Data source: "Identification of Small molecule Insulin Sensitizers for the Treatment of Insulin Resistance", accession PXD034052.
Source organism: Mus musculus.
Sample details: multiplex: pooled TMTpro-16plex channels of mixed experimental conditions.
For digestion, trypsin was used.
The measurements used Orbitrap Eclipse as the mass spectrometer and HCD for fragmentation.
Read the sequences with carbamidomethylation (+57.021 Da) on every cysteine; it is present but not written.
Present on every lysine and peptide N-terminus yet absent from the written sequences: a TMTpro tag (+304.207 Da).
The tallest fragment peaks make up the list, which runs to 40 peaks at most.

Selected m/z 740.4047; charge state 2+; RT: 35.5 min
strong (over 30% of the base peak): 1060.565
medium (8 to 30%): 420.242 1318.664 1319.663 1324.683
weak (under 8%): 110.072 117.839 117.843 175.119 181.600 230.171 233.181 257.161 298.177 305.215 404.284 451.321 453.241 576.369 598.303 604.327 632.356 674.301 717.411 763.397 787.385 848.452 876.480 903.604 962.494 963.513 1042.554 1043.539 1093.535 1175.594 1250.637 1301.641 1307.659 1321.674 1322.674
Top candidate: DPSIMGGMIVR
Confidence: 0.99
Other possibilities: -
PTMs: only the fixed ones; Precursor mass error: +2.6 ppm; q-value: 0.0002; Source protein: ATP synthase peripheral stalk subunit OSCP, mitochondrial (Atp5po, Q9DB20); Position in protein: 178-188; Organism: Mus musculus; Specificity: one end was not made by the enzyme; Order not fixed by the main ion series: I9-V10
Ion assignments: {"175.119": "y1", "632.356": "y6", "763.397": "y7", "876.480": "y8", "963.513": "y9", "1060.565": "y10", "420.242": "b1", "604.327": "b3", "717.411": "b4", "848.452": "b5", "962.494": "b7", "1093.535": "b8", "257.161": "y2-17", "1042.554": "y10-18", "1043.539": "y10-17", "298.177": "int PSI", "305.215": "whole tag"}